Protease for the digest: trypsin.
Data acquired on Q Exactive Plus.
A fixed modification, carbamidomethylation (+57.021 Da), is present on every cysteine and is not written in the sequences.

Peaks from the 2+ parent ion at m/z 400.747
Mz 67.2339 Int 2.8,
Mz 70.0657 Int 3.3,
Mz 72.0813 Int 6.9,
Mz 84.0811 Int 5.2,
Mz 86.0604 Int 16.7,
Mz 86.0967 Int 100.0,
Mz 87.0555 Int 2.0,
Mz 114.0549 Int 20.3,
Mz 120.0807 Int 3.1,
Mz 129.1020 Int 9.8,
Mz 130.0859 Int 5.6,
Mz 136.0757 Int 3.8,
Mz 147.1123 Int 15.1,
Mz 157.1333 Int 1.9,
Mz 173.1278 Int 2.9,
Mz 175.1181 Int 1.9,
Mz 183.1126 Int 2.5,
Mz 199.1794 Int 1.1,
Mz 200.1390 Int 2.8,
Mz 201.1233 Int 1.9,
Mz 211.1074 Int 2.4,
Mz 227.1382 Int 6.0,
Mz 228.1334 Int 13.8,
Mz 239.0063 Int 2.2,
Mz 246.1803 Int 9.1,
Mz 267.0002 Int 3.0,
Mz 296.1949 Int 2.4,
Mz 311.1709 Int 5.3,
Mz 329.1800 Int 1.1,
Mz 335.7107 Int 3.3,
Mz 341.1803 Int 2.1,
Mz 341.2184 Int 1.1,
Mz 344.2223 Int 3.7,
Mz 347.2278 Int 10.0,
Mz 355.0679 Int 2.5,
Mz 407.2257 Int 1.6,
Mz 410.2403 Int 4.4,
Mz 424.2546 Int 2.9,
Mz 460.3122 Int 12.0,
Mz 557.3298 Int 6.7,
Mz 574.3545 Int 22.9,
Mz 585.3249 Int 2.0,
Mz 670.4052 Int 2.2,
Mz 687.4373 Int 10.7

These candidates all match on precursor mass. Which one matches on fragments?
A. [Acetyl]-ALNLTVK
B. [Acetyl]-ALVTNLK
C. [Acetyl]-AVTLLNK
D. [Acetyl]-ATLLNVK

Choose A, [Acetyl]-ALNLTVK.

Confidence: almost certain
Fragment ions:
  72.0813 immonium V
  84.0811 immonium K-NH3
  86.0604 a(1)
  86.0967 immonium L/I
  87.0555 immonium N
  114.0549 b(1)
  129.1020 y(1)-H2O
  130.0859 y(1)-NH3
  147.1123 y(1)
  173.1278 TV-CO internal
  183.1126 TV-H2O internal
  200.1390 LN-CO internal
  201.1233 TV internal
  227.1382 b(2)
  228.1334 LN internal
  246.1803 y(2)
  311.1709 NLT-H2O internal
  329.1800 NLT internal
  335.7107 y(6)-NH3 2+
  341.1803 b(3)
  341.2184 LNL internal
  344.2223 y(6) 2+
  347.2278 y(3)
  460.3122 y(4)
  557.3298 y(5)-NH3
  574.3545 y(5)
  670.4052 y(6)-NH3
  687.4373 y(6)